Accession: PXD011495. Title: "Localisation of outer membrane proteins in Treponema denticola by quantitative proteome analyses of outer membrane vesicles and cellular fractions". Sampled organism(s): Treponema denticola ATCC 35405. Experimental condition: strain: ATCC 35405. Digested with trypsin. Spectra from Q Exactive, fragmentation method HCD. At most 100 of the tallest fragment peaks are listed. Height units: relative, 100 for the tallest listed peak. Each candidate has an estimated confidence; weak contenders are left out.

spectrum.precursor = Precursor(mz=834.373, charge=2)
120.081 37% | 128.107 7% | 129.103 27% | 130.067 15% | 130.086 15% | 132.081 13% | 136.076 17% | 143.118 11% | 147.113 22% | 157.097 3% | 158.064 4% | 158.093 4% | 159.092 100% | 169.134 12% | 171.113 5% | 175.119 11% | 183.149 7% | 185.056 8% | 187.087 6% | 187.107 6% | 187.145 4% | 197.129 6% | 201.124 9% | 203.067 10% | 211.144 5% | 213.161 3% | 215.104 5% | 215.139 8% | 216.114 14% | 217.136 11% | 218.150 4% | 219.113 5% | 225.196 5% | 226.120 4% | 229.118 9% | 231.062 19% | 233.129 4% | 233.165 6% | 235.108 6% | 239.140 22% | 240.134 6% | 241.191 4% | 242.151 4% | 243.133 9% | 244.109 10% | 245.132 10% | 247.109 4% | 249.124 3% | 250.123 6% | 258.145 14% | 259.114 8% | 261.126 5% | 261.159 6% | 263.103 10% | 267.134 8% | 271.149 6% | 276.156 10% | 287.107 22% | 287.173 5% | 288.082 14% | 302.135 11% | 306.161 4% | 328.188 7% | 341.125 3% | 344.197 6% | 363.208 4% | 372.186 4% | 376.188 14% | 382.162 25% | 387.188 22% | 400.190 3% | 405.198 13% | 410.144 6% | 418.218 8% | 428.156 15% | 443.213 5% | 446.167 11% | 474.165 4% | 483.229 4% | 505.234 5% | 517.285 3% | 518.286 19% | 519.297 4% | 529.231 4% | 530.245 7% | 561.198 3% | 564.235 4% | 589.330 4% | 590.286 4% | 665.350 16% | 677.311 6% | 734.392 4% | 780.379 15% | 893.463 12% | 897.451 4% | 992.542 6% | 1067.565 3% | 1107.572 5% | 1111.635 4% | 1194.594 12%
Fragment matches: 147.11 y1 +K; 276.16 y2 +E; 405.20 y3 +E; 518.29 y4 +I; 665.35 y5 +F; 780.38 y6 +D; 893.46 y7 +I; 992.54 y8 +V; 1107.57 y9 +D; 1194.59 y10 +S; 231.06 b2 +DD; 288.08 b3 +G; 474.17 b4 +W; 561.20 b5 +S; 129.10 y1-18; 130.09 y1-17; 258.15 y2-18; 387.19 y3-18; 203.07 a2; 446.17 a4; 302.14 SDV internal; 328.19 DVI internal; 376.19 IDF internal; 443.21 DVID internal; 505.23 DFIE internal; 120.08 Imm-F; 159.09 Imm-W
Candidate: DDGWSDVIDFIEEK (confidence 99%)
Backbone bonds with an ion: 12 of 13
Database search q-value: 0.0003
Order not fixed by the main ion series: none